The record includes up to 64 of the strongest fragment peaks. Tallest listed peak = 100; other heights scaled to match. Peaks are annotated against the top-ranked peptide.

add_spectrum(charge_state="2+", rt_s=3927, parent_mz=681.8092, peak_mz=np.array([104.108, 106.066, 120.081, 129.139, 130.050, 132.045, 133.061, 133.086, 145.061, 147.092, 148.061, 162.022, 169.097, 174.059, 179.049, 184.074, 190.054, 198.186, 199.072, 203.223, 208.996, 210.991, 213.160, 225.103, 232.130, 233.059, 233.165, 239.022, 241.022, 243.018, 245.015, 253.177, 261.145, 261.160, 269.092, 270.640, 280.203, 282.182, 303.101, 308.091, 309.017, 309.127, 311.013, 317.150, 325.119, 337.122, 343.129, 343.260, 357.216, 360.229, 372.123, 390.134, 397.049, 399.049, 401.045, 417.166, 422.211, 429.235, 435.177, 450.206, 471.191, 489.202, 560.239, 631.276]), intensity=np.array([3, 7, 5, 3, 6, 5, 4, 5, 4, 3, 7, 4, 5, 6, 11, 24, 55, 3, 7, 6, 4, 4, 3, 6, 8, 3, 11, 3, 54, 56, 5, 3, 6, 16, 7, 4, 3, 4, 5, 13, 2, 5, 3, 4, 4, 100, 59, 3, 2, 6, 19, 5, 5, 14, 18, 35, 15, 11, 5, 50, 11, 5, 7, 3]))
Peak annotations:
372.123: b3-H2O
429.235: y4
471.191: b4-H2O
560.239: b5
148.061: y1
261.145: y2
174.059: b1
130.050: y1-H2O
489.202: b4
303.101: b2
390.134: b3
631.276: b6
Peptide matches: {"[Acetyl]-MESVAAESSPALE": "90%"}
Modifications: acetylation on the N-terminus
Calculated monoisotopic mass: 1361.6021 Da
Precursor error: +1.3 ppm
Explained intensity: 12%
Bond coverage: 9 of 12
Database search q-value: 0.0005
Source protein: 5'-AMP-activated protein kinase subunit gamma-1 (Prkag1, O54950)
Species: Mus musculus
Observed mass: 1361.604 Da
Residues whose order the peaks leave open: E7-S9, P10-A11

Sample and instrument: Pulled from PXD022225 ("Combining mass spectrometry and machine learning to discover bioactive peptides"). Taxon: Mus musculus. Digestion enzyme: none used. The technique used to fragment the peptides was HCD.